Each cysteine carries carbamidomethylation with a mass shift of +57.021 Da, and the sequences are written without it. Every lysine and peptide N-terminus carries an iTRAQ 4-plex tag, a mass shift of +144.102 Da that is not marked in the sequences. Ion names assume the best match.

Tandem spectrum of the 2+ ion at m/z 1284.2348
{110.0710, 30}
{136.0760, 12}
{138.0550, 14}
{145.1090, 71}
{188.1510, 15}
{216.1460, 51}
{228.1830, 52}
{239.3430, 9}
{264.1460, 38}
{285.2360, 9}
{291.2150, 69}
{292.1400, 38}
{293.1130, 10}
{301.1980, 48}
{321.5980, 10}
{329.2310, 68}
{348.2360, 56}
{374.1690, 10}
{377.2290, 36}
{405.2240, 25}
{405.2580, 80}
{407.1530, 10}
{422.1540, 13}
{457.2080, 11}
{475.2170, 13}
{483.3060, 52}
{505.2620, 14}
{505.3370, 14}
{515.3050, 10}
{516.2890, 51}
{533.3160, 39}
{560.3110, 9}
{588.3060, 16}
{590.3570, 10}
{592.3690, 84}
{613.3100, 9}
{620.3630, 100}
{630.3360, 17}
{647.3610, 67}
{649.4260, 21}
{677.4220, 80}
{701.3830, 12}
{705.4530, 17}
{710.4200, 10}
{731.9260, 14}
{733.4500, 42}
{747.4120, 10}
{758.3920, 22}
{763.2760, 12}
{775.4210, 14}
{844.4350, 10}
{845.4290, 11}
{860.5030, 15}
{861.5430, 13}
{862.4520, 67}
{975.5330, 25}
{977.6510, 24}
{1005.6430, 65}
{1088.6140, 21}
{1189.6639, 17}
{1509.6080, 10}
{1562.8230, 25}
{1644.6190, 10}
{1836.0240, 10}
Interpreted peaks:
  291.22 y(1)
  348.24 y(2)
  405.26 y(3)
  533.32 y(4)
  647.36 y(5)
  775.42 y(6)
  862.45 y(7)
  975.53 y(8)
  1088.61 y(9)
  1189.66 y(10)
  1562.82 y(13)
  216.15 b(1)
  329.23 b(2)
  483.31 b(4)
  620.36 b(5)
  733.45 b(6)
  1005.64 b(7)
  515.31 y(4)-H2O
  516.29 y(4)-NH3
  630.34 y(5)-NH3
  758.39 y(6)-NH3
  844.44 y(7)-H2O
  845.43 y(7)-NH3
  188.15 a(1)
  592.37 a(5)
  705.45 a(6)
  977.65 a(7)
  292.14 internal PGH
  374.17 internal PFE
  405.22 internal LPGH
  475.22 internal PFET
  588.31 internal PFETL
  677.42 internal PGHLK
  701.38 internal PFETLL
  110.07 imm H
  145.11 tag ion
Hits:
1. ALPGHLKPFETLLSQNQGGK: 99%
PTMs: only the fixed ones
Molecular formula: C108[13C]9H191N30[15N]3O31
Monoisotopic mass: 2566.4597 Da
Matched intensity: 76%
Cleavages seen: 16 of 19
Precursor neutral mass: 2566.455 Da

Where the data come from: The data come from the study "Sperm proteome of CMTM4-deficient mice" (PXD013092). Taxonomy: Mus musculus. Cmtm4 knockout mice made by CRISPR-Cas9 show male infertility. Sperm proteins from pooled knockout and wild-type mice were compared by iTRAQ-labelled quantitative proteomics. Conditions of this sample: material: sperm; itraq mix: Cmtm4 knockout and wild type. Enzyme: trypsin. Instrument | Q Exactive.